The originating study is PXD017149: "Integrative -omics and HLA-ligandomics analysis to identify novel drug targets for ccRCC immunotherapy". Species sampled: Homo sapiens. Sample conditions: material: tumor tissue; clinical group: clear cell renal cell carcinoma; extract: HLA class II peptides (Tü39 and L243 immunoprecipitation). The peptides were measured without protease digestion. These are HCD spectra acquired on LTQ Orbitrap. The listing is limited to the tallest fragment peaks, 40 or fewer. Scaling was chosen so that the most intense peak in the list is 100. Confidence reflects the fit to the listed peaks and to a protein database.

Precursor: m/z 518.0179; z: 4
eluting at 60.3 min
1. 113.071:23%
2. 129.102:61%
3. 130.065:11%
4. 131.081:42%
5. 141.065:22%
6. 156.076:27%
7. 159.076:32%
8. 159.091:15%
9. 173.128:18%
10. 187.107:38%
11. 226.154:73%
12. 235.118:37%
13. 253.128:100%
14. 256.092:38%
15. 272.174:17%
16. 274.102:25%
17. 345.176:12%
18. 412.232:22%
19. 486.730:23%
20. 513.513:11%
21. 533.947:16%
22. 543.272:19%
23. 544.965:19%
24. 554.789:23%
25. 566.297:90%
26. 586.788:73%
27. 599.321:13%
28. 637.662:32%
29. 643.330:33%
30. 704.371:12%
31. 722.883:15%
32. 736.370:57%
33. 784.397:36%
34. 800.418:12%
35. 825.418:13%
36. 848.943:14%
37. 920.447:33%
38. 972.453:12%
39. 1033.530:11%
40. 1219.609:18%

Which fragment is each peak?
- 156.076: y1 +H
- 253.128: y2 +P
- 825.418: y7
- 972.453: y8 +M(+15.99)
- 486.730: y8++
- 543.272: y9++ +I
- 586.788: y10++ +S
- 643.330: y11++ +I
- 736.370: y12++ +W
- 800.418: y13++ +K
- 533.947: y13+++
- 848.943: y14++ +P
- 566.297: y14+++
- 599.321: y15+++ +V
- 637.662: y16+++ +D
- 159.076: b2 +GT
- 274.102: b3 +D
- 784.397: b7
- 235.118: y2-H2O
- 554.789: y10-CH4SO++
- 704.371: y12-CH4SO++
- 141.065: b2-H2O
- 256.092: b3-H2O
- 131.081: a2
- 513.513: precursor-H2O++++
- 187.107: int(SV)
- 226.154: int(PK)
- 412.232: int(PKW)
- 159.091: Imm-W

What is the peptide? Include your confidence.
GTDVPKWISIM(+15.99)TERSVPH - secure, 99%

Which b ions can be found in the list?
b2, b3 and b7.

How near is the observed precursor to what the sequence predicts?
Using the theoretical m/z of 518.0176, one obtains an error of +0.6 ppm.